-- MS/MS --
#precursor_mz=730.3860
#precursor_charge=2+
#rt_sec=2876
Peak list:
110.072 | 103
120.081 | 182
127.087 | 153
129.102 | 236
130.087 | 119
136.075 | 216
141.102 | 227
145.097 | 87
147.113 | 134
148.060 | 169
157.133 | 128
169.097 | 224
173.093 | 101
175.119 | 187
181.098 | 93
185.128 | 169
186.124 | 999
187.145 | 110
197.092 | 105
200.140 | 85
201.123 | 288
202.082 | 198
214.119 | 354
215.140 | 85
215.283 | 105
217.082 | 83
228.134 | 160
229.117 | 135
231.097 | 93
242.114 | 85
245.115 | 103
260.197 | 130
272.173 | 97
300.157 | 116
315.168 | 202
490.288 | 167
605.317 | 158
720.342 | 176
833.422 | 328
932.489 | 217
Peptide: NVSNLVIDDTELK
P(correct): 0.99
PTMs: none
Precursor error: +0.6 ppm
Matched intensity: 61%
Bond coverage: 8 of 12
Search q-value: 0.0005
Protein: Adenylyl cyclase-associated protein 1 (Cap1, P40124)
Location: 335-347
Organism: Mus musculus
Precursor neutral mass: 1458.757 Da
Termini: one end was not made by the enzyme
Residues the ladder does not order: N1-V2, S3-L5, T10-E11
Ion assignments:
186.124 a2
214.119 b2
833.422 y7
201.123 ID-CO internal
129.102 y1-H2O
932.489 y8
315.168 SNL internal
202.082 SN internal
720.342 y6
490.288 y4
228.134 NL internal
605.317 y5
229.117 ID internal
147.113 y1
260.197 y2
130.087 y1-NH3
197.092 b2-NH3
231.097 TE internal
200.140 NL-CO internal
217.082 DT internal

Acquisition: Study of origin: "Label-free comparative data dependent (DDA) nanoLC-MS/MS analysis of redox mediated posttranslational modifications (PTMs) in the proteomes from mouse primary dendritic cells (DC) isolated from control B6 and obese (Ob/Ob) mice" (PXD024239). This one is from Mus musculus. The proteins were cleaved with trypsin. Instrument | Q Exactive HF.